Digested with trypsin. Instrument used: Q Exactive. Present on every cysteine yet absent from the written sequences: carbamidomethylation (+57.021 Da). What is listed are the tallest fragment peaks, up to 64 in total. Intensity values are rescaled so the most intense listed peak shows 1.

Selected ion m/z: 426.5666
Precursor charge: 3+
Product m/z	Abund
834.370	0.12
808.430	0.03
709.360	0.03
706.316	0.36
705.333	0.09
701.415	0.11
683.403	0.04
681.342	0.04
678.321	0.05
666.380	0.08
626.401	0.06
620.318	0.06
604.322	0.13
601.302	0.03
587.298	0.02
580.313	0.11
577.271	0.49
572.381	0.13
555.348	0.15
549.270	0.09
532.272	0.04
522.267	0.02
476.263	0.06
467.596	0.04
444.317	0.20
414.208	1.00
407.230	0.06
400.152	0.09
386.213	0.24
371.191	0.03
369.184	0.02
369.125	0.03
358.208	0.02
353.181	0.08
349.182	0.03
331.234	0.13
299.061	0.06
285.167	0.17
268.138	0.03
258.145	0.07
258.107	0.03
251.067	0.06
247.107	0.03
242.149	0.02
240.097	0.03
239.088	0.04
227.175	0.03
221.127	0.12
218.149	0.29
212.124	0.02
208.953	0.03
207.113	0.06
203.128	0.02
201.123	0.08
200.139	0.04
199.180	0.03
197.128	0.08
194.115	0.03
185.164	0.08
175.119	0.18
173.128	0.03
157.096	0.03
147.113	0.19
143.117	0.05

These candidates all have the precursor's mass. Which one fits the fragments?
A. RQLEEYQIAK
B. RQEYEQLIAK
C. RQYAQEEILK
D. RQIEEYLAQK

B, i.e. RQEYEQLIAK.

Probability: 0.99
Annotated peaks: y1+ at 147.113; int. LI-CO at 199.180; y2-H2O+ at 200.139; y2-NH3+ at 201.123; y2+ at 218.149; int. LI at 227.175; int. QE-H2O at 240.097; int. QL at 242.149; int. QE at 258.107; b2-NH3+ at 268.138; b2+ at 285.167; y3+ at 331.234; int. EQL-H2O at 353.181; int. EQL at 371.191; a3+ at 386.213; b3+ at 414.208; y4+ at 444.317; y5-NH3+ at 555.348; y5+ at 572.381; b4+ at 577.271; a5+ at 678.321; y6-H2O+ at 683.403; y6+ at 701.415; b5+ at 706.316; b6+ at 834.370